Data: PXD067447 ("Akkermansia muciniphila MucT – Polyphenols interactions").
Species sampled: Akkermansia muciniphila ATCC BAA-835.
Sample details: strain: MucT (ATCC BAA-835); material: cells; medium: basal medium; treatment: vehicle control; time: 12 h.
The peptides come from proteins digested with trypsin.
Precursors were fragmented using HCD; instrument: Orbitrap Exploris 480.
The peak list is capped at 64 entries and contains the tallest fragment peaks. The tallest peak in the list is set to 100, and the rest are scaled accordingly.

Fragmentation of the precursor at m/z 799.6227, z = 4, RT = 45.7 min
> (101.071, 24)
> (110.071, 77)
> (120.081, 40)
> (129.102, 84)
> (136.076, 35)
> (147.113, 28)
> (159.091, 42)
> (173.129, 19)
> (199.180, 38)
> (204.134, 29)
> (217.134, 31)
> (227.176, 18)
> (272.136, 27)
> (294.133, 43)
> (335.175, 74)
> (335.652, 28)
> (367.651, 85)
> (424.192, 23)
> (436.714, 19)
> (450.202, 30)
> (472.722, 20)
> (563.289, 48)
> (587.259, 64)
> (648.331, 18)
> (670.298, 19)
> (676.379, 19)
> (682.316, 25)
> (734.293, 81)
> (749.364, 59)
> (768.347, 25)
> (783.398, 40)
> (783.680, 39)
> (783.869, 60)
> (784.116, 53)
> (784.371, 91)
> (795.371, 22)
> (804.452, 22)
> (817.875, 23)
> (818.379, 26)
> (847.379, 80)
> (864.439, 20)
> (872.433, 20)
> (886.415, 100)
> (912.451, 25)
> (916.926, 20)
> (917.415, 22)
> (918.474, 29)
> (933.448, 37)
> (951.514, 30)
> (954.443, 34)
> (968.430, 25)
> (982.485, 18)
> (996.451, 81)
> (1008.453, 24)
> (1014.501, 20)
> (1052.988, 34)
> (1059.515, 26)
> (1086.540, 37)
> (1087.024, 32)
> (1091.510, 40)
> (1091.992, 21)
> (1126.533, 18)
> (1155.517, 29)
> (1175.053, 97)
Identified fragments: 147.113 is y1 +K, 204.134 is y2 +G, 335.175 is y3 +M, 450.202 is y4 +D, 563.289 is y5 +L, 749.364 is y6 +W, 886.415 is y7 +H, 1014.501 is y8 +Q, 682.316 is y10^2+ +YW, 768.347 is y12^2+ +GD, 817.875 is y13^2+ +V, 996.451 is y16^2+ +GYH, 1052.988 is y17^2+ +I, 1126.533 is y18^2+ +F, 1175.053 is y19^2+ +P, 272.136 is b2 +RD, 587.259 is b5 +PM(+15.99)A, 294.133 is b5^2+, 734.293 is b6 +M(+15.99), 367.651 is b6^2+, 847.379 is b7 +L, 424.192 is b7^2+, 472.722 is b8^2+ +P, 1091.510 is b9 +F, 916.926 is b16^2+, 1155.517 is b19^2+ +YWQ, 954.443 is b23^3+, 129.102 is y1-H2O, 670.298 is b6-CH4SO, 795.371 is p-NH3^4+, 101.071 is Q immonium, 110.071 is H immonium, 120.081 is F immonium, 136.076 is Y immonium, 159.091 is W immonium, 818.379 is y13^2+ isotope
Top candidate: RDPM(+15.99)AM(+15.99)LPFIGYHVGDYWQHWLDMGK
Probability: 0.99
Runners-up: none
Backbone bonds with an ion: 18 of 25
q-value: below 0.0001
From protein: Phosphoenolpyruvate carboxykinase [GTP] (pckG, B2URF0)
Protein positions: 465-490
Observed mass: 3194.462 Da